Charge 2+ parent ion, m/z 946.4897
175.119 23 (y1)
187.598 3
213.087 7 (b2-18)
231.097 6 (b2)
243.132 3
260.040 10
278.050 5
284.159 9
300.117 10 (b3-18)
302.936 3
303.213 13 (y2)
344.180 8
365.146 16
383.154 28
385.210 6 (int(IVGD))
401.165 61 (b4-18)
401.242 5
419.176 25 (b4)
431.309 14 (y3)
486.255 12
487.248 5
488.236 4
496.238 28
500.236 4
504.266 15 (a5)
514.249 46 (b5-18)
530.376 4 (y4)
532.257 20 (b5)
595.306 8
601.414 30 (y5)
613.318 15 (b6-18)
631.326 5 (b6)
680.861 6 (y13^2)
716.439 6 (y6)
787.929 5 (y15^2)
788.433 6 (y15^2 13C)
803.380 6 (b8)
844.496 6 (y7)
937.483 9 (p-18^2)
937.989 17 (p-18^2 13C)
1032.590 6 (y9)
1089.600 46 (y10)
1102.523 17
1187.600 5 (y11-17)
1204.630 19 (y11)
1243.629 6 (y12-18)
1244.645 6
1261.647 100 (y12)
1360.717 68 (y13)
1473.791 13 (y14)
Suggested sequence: ETSTIVGDGSTQDAVKKR
Probability correct: 0.99
Mods: none
Cleavages seen: 15 of 17
From protein: Chaperonin 60 subunit beta 1, chloroplastic (CPN60B1, P21240)
Protein positions: 382-399
Organism: Arabidopsis thaliana
Precursor neutral mass: 1890.965 Da

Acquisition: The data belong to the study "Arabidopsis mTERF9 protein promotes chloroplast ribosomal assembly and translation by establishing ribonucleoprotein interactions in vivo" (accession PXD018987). The origin of the sample is Arabidopsis thaliana. The digestion used trypsin. Instrument used: Q Exactive.